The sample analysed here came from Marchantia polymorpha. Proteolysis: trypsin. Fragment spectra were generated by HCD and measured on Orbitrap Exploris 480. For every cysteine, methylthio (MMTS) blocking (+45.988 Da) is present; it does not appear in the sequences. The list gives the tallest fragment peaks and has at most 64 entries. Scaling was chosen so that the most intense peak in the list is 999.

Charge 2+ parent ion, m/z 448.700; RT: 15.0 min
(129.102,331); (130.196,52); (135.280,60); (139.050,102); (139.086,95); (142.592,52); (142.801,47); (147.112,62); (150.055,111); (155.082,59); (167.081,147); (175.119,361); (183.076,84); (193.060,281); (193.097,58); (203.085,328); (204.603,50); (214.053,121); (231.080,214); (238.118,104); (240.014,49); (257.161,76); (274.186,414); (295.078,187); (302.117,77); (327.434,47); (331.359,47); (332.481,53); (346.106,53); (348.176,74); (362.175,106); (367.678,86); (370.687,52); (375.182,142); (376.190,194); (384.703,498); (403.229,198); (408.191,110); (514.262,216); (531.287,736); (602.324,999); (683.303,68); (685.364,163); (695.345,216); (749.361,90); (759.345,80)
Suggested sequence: M(ox)M(ox)AQEVR
Reliability: secure
PTMs: oxidation on M1 and oxidation on M2; Theoretical neutral mass: 895.3892 Da; Intensity explained: 50%; Backbone bonds with an ion: 6 of 6; From protein: dynamin GTPase (AXG93_1838s1110, A0A176WGT2); Protein positions: 768-774; Taxon: Marchantia polymorpha; Measured neutral mass: 895.385 Da; Order not fixed by the main ion series: none
Annotated peaks: 175.119 = y_1, 231.080 = b_2-CH4SO, 257.161 = y_2-NH3, 274.186 = y_2, 295.078 = b_2, 302.117 = b_3-CH4SO, 375.182 = y_6++, 403.229 = y_3, 514.262 = y_4-NH3, 531.287 = y_4, 602.324 = y_5, 685.364 = y_6-CH4SO, 749.361 = y_6